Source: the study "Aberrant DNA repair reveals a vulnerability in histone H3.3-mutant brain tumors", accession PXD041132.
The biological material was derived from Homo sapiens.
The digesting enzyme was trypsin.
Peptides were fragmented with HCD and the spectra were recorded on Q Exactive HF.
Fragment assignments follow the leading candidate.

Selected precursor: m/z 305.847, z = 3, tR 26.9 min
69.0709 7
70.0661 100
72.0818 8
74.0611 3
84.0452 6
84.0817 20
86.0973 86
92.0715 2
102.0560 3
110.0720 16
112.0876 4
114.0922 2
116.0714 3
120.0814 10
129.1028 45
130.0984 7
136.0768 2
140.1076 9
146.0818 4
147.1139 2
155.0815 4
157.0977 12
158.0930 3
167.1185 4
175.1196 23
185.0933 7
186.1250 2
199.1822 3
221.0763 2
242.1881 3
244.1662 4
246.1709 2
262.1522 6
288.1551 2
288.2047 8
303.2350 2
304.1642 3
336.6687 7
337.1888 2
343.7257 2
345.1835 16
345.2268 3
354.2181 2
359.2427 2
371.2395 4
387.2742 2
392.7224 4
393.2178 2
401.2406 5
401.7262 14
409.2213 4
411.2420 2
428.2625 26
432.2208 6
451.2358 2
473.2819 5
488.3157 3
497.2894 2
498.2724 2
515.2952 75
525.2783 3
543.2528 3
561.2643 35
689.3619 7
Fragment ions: 175.1196 = y1 +R; 304.1642 = y2 +E; 432.2208 = y3 +Q; 561.2643 = y4 +E; 689.3619 = y5 +K; 345.1835 = y5^2; 401.7262 = y6^2 +L; 158.0930 = y1-17; 543.2528 = y4-18; 336.6687 = y5-17^2; 392.7224 = y6-18^2; 199.1822 = a2; 84.0452 = immonium E-18; 84.0817 = immonium K-17; 86.0973 = immonium L/I; 102.0560 = immonium E; 112.0876 = immonium R-17
Leading candidate: ILKEQER
Posterior probability: 98%
Modifications: none; Formula: C39H70N12O13; Explained intensity: 36%; Bonds covered: 6 of 6; Neutral mass: 914.519 Da; Residues whose order the peaks leave open: none